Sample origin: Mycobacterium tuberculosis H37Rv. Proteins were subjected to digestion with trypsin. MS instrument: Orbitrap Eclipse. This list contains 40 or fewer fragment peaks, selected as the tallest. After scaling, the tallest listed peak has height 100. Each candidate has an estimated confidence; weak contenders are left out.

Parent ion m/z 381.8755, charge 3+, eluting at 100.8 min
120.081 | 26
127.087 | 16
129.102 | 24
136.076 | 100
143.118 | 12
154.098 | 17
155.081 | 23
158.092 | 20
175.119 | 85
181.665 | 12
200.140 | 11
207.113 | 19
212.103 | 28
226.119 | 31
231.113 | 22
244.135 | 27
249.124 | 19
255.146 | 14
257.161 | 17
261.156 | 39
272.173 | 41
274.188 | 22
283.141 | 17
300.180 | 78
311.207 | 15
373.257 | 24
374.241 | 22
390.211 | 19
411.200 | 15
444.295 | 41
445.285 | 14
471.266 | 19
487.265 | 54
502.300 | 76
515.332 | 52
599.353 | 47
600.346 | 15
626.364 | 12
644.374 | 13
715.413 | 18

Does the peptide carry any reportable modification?
Yes, namely deamidation on Q8.

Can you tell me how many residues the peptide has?
13 residues long.

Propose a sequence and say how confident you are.
#1 GAAGTAAQ[Deamidated]AAVVR [confident]

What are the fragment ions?
- 175.119: y1
- 515.332: y5
- 444.295: y4
- 373.257: y3
- 274.188: y2
- 158.092: y1-NH3
- 715.413: y7
- 257.161: y2-NH3
- 411.200: b6-H2O
- 644.374: y6

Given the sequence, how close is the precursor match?
The expected m/z is 381.8754, making the error +0.2 ppm.

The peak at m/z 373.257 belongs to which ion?
m/z 373.257 = y3; the last 3 residues (VVR), charge 1+.

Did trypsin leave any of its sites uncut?
There are none.